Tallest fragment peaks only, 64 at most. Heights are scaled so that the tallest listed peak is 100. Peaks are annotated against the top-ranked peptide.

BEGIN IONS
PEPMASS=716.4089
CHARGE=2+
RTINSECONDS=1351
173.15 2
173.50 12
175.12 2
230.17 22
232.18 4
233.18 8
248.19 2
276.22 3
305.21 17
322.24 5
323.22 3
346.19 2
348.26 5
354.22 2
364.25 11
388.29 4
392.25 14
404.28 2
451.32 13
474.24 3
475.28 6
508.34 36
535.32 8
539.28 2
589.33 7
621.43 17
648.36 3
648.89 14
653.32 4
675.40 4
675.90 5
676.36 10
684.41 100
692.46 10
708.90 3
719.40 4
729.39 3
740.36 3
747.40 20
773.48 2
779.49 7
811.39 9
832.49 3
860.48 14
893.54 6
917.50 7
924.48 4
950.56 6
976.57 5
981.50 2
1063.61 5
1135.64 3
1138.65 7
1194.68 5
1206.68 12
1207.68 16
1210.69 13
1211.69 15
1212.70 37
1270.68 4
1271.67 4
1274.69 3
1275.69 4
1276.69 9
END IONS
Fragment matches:
mz,ion
305.21,cleaved tag
364.25,a1
392.25,b1
451.32,y1
475.28,b2-CH4SO
508.34,y2
539.28,b2
589.33,b3-CH4SO
621.43,y3
653.32,b3
676.36,b4-CH4SO
684.41,precursor-CH4SO++
692.46,y4
740.36,b4
747.40,b5-CH4SO
779.49,y5
811.39,b5
860.48,b6-CH4SO
893.54,y6
917.50,b7-CH4SO
924.48,b6
976.57,y7-CH4SO
981.50,b7
Proposed peptide: (tmtpro)-SM(ox)NSALGK(tmtpro) 0.99
Elemental formula: C48[13C]14H108N12[15N]4O19S
Monoisotopic mass: 1430.8048 Da
Error: -1.1 ppm
Matched intensity: 54%
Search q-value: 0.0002

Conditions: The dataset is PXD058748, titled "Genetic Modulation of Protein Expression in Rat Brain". The biological material was derived from Rattus norvegicus. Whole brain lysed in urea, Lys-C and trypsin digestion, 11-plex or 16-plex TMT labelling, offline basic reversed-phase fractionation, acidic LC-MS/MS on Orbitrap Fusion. The sample: material: whole brain. For digestion, trypsin was used. Data were collected with HCD fragmentation on Orbitrap Fusion.